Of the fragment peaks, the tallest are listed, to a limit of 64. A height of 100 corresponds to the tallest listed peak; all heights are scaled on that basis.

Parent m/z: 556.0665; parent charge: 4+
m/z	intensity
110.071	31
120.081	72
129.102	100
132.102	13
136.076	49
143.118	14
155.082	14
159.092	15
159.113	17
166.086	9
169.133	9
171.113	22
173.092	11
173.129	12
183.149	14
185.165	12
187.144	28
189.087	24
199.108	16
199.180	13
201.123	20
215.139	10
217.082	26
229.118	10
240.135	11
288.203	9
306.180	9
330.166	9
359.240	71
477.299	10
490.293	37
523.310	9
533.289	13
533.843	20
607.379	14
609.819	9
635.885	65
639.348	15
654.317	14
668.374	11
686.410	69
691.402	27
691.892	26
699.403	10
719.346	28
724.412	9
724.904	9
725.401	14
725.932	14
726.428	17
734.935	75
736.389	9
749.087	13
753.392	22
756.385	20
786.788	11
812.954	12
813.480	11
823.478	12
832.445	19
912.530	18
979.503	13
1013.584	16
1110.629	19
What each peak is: 120.081 imm F, 359.240 y3, 477.299 y8^2, 490.293 y13^3, 523.310 y14^3, 533.843 y9^2, 607.379 y10^2, 635.885 y11^2, 639.348 int(PEQKGV), 654.317 b6, 686.410 y12^2, 725.932 y13-18^2, 726.428 y6-17, 734.935 y13^2, 753.392 b7, 823.478 y7-17
Shortlist:
#1 NPEQKGVPTGFILPIRDIRA [90%]
Elemental formula: C100H165N29O28; Theoretical neutral mass: 2220.2379 Da; Error: -0.4 ppm; Matched intensity: 39%; Bond coverage: 8 of 19; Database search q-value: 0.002; Source protein: C-1-tetrahydrofolate synthase, cytoplasmic (MTHFD1, P11586); Neutral mass: 2220.237 Da; Residues whose order the peaks leave open: N1-G6, L13-D17, I18-A20

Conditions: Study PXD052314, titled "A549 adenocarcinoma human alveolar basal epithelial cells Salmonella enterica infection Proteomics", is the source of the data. Species in the dataset: Escherichia coli and Homo sapiens. The peptides went into the measurement without being digested by a protease. Fragmentation: HCD; instrument: Orbitrap Exploris 480.